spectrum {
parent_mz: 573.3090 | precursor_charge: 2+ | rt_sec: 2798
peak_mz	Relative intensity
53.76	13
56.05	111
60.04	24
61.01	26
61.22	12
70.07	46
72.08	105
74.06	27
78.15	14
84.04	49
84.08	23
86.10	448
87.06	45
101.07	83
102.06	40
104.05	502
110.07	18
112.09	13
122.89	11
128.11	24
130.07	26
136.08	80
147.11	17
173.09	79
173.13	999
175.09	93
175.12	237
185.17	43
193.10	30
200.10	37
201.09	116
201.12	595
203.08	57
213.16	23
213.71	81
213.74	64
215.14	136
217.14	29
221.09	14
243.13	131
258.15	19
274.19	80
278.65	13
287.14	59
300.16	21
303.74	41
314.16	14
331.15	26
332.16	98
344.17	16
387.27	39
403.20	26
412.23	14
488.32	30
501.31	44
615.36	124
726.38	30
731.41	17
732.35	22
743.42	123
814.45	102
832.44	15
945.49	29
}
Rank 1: SLMAQNNLVR
How sure: 0.99
PTMs: none
Molecular formula: C47H84N16O15S
Theoretical neutral mass: 1144.6023 Da
Order not fixed by the main ion series: S1-L2
Peak annotations: a2 (173.13) | b2 (201.12) | M immonium (104.05) | L/I immonium (86.10) | y1 (175.12) | y5 (615.36) | y6 (743.42) | V immonium (72.08) | y7 (814.45) | b3 (332.16) | internal MA-28 (175.09) | Q immonium (101.07) | y2 (274.19) | internal MA (203.08) | Q-17 immonium (84.04) | N immonium (87.06) | y4 (501.31) | internal LV-28 (185.17) | y3 (387.27) | internal AQ (200.10) | y6-17 (726.38) | y8 (945.49) | internal MAQ (331.15) | b4 (403.20) | a1 (60.04) | internal LV (213.16) | R-17 immonium (112.09)

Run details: In terms of species, the sample is from Fructobacillus tropaeoli. Digestion was done with trypsin. Data were collected with HCD fragmentation on Q Exactive HF.